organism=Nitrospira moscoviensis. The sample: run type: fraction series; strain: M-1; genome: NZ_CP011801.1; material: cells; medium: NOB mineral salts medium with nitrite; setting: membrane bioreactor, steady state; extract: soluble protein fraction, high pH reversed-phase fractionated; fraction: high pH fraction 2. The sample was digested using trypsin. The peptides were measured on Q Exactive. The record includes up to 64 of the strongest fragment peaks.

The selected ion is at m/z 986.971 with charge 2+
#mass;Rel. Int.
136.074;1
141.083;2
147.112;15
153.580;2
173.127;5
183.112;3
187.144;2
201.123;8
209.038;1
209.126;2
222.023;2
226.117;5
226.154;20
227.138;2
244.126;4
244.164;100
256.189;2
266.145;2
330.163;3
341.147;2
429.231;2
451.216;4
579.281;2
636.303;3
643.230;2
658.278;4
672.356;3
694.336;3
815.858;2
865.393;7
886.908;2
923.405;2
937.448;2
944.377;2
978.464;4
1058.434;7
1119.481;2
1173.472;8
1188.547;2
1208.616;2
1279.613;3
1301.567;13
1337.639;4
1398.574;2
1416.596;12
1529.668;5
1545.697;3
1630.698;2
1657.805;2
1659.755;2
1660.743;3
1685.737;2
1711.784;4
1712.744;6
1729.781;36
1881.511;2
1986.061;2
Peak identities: {"147.112": "y1", "244.164": "y2", "579.281": "y5", "636.303": "y6", "1279.613": "y12", "1659.755": "y15", "886.908": "y16++", "937.448": "y17++", "201.123": "b2", "451.216": "b4", "694.336": "b6", "1208.616": "b11", "1337.639": "b12", "1729.781": "b16", "865.393": "b16++", "226.154": "y2-H2O", "227.138": "y2-NH3", "183.112": "b2-H2O", "1711.784": "b16-H2O", "1712.744": "b16-NH3", "173.127": "a2", "978.464": "prec-NH3++", "136.074": "immonium Y"}
Best hit: VTIDKDNSTIVEGYGDPK with a sodium ion in place of a proton (+21.982 Da) (unlocalised) (confidence 90%)
Source protein: Chaperonin GroEL (groEL, A0A0K2G9S5); Residues: 322-339; Precursor neutral mass: 1971.927 Da